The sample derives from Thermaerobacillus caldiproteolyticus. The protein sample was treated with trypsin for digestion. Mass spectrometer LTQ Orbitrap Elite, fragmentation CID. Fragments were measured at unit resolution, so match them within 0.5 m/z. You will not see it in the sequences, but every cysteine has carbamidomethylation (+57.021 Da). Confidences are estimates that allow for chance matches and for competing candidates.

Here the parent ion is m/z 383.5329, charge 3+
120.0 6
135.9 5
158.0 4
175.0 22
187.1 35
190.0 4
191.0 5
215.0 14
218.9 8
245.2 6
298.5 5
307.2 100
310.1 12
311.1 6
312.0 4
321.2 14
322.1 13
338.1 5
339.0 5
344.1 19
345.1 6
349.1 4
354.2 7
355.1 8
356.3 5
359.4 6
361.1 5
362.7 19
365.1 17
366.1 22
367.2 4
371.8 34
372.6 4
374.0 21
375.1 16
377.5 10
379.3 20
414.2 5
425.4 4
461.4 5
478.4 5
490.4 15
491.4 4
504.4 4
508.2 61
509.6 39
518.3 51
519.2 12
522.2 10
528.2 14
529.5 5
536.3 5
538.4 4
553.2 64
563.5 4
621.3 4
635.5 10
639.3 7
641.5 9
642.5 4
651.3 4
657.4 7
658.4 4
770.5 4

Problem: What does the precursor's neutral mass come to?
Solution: The expression (m/z − 1.00728) × 3 evaluates to 1147.577 Da.

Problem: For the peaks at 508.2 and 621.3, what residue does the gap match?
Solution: The gap is 113.1, which matches leucine or isoleucine (L/I), residue mass 113.1.

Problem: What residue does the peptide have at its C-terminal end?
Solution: R, that is, arginine.

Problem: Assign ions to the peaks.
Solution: 120.0: imm(F), 135.9: imm(Y), 175.0: y1, 321.2: b5^2, 322.1: y2, 361.1: y3-H2O, 365.1: b3, 414.2: b7^2, 508.2: y4, 518.3: y8^2, 528.2: b4, 621.3: y5

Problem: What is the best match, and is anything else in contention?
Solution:
- LNHYLEGFR (99%)

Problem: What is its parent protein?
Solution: Oligopeptidase F (HNR31_001708, A0A7V9Z6F6), residues 451 to 459.

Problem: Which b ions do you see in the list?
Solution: b3, b4, b5 and b7.